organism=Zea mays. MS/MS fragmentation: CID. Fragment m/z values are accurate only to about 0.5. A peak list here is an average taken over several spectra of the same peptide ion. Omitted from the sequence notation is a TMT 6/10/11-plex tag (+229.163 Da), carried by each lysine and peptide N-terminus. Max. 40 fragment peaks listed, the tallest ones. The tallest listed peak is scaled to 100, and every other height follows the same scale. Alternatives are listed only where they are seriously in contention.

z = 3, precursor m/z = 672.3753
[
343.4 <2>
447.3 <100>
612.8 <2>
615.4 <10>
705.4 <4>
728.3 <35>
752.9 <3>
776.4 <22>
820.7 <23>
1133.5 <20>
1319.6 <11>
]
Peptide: STTGAEAWVWHLAK, 90%
Calculated mass: 2014.1042 Da
Labelled peaks: y2 (447.3), b6 (776.4), b11++ (728.3), b13++ (820.7)